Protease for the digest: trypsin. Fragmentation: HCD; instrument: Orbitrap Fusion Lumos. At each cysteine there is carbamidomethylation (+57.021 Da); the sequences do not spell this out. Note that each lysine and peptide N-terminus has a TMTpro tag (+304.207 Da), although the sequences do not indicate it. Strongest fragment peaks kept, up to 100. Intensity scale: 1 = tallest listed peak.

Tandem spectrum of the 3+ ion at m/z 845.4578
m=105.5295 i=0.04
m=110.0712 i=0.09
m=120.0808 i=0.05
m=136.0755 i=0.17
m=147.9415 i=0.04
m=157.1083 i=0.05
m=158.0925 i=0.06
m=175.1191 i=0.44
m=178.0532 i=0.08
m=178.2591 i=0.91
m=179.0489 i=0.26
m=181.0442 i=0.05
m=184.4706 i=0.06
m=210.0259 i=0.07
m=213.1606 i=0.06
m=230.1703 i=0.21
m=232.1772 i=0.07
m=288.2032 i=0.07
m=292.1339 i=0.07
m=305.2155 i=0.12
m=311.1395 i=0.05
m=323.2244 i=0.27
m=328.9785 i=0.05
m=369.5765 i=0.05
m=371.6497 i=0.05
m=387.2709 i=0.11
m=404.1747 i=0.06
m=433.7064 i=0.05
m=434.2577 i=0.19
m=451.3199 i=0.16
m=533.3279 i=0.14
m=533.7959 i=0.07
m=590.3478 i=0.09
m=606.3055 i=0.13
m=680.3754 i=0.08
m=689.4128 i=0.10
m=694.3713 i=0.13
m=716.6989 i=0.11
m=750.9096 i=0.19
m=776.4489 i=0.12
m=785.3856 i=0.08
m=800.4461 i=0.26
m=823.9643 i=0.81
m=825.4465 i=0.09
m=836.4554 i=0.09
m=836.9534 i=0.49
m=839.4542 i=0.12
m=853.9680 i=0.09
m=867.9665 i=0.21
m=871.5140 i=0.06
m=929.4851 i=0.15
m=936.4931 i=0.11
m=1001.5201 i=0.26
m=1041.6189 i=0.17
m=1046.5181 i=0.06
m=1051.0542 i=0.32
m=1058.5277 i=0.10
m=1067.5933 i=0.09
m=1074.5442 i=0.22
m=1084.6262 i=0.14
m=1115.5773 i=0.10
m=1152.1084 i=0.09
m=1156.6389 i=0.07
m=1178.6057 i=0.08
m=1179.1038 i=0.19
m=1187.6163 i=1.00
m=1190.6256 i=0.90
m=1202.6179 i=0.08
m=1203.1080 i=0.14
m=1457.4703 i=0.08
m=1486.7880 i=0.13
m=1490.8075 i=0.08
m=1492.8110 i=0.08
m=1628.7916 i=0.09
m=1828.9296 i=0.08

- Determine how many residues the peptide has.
  Peptide length = 20 residues.

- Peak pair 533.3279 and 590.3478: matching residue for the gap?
  Observed difference: 57.0199. Matching residue: glycine (G). Residue mass: 57.0215.

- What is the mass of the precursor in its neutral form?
  The value is 2533.352 Da, the product of (m/z − 1.00728) and 3.

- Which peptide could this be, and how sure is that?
  EVGVSISGSTVREEHFEVLR, probability 99%

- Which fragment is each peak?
  175.1191 y1+, 288.2032 y2+, 387.2709 y3+, 800.4461 y6+, 929.4851 y7+, 1058.5277 y8+, 1001.5201 y18++, 1051.0542 y19++, 434.2577 b1+, 533.3279 b2+, 590.3478 b3+, 689.4128 b4+, 776.4489 b5+, 867.9665 b14++, 936.4931 b15++, 1074.5442 b17++, 157.1083 y1-H2O+, 158.0925 y1-NH3+, 1628.7916 y14-NH3+, 1828.9296 y16-NH3+, 871.5140 b6-H2O+, 1115.5773 b18-NH3++, 839.4542 p-H2O+++, 110.0712 immonium H, 120.0808 immonium F, 305.2155 tag ion

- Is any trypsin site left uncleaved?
  Cleavage was missed after R12, for a total of 1.

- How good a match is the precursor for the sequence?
  With a calculated m/z of 845.4560, the error comes to +2.2 ppm.

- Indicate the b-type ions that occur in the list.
  b1, b2, b3, b4, b5, b14, b15 and b17.